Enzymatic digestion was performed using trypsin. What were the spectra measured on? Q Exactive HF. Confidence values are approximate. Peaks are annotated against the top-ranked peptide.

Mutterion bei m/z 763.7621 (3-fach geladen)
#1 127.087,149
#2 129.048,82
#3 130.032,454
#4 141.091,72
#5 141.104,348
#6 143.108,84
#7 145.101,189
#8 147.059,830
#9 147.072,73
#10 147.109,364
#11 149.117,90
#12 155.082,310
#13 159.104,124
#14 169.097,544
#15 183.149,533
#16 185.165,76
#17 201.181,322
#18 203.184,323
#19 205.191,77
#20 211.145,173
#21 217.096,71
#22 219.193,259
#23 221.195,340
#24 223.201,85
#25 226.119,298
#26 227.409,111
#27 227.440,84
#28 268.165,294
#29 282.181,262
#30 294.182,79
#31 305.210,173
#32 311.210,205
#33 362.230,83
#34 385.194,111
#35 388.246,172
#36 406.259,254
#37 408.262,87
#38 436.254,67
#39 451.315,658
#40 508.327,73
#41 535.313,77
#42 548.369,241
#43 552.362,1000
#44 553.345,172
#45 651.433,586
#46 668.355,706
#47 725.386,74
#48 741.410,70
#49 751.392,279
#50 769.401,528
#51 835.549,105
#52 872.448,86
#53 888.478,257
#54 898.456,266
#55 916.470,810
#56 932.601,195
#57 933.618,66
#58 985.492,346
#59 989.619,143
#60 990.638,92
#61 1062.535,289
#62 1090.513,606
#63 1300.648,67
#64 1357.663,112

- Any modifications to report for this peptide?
  Reportable modification: yes; an iTRAQ 8-plex tag on the N-terminus, propionamide on C6 and an iTRAQ 8-plex tag on K15.

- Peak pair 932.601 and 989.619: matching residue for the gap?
  The residue matching the gap of 57.018 is glycine (G), residue mass 57.021.

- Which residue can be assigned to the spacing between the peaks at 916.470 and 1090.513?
  A gap of 174.043 fits cysteine (C) with propionamide, residue mass 174.046.

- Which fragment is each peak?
  internal GPA at 226.12; internal PLG at 268.17; internal PAL at 282.18; whole tag at 305.21; b1 at 406.26; internal PLGPA at 436.25; y1 at 451.32; b2-H2O at 535.31; y2 at 552.36; y3 at 651.43; b3 at 668.36; b4-H2O at 751.39; b4 at 769.40; y5 at 835.55; a5 at 888.48; b5-H2O at 898.46; b5 at 916.47; y6 at 932.60; y7 at 989.62; b6 at 1090.51; b8 at 1300.65; b9 at 1357.66

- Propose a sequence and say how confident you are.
  [iTRAQ8plex]-TFDTFC[Propionamide]PLGPALVTK[iTRAQ8plex] (prob. 0.90)

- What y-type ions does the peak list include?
  y1, y2, y3, y5, y6 and y7.

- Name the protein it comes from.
  Fumarylacetoacetate hydrolase domain containing 2A (FAHD2A, A0A452FAL7), residues 214 to 228 (other genes whose proteins hold it: 1).

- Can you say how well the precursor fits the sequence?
  m/z (calc) = 763.7639; error = -2.4 ppm.